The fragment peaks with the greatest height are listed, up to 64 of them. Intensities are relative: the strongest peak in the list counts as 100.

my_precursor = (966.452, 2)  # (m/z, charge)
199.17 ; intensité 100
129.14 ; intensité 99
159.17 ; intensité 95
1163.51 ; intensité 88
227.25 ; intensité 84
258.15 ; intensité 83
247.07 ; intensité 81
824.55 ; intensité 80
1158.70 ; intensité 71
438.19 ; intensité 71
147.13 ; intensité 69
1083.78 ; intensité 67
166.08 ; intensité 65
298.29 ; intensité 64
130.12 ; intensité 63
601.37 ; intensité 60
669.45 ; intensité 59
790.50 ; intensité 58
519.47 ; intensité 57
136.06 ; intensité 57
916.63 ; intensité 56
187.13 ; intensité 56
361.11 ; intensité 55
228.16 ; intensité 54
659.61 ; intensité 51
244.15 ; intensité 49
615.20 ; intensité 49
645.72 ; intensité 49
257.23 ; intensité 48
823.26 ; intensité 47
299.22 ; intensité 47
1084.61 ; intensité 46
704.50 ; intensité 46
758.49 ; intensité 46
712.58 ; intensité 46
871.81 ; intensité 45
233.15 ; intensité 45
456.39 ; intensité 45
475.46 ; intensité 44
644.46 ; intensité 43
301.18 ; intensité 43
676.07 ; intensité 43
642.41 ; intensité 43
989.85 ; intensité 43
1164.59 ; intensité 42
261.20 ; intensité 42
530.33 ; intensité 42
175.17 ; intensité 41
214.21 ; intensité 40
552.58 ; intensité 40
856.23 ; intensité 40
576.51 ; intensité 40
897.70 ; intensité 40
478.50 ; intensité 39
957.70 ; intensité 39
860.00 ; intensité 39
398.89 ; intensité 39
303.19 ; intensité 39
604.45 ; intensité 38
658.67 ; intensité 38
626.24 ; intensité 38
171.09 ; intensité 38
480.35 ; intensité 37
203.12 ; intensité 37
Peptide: VM(ox)NWNLNQDSIYYQK, 99%
Mods: oxidation on M2; Formula: C86H126N22O27S; Bonds covered: 7 of 14; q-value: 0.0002; Observed mass: 1930.889 Da; Stretches of unproven order: V1-M2, W4-L6, N7-Q8, D9-I11, Y13-Q14
Peak identities: 147.13 -> y1+, 438.19 -> y3+, 601.37 -> y4+, 916.63 -> y7+, 1158.70 -> y9+, 247.07 -> b2+, 361.11 -> b3+, 129.14 -> y1-H2O+, 957.70 -> prec-H2O++, 136.06 -> imm. Y, 159.17 -> imm. W

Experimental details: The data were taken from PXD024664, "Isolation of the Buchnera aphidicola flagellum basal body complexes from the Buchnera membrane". The sample under study is from Buchnera aphidicola str. APS (Acyrthosiphon pisum). Buchnera cells isolated from pea aphids, lysed (lysozyme, EDTA, Triton, DNase), pH 10, 5000g spins, 30,000g pellet in TET buffer; SDS-PAGE bands excised; C18 nanoLC-MS/MS on Orbitrap Fusion, HCD; SEQUEST/Proteome Discoverer. Sample details: strain: APS (symbiont of Acyrthosiphon pisum); material: Buchnera cells isolated from pea aphids; host: Acyrthosiphon pisum line LSR1, 4th instar. Proteins were proteolysed with trypsin. Spectra from Orbitrap Fusion. Fragment masses are of low resolution, good to about 0.5 m/z.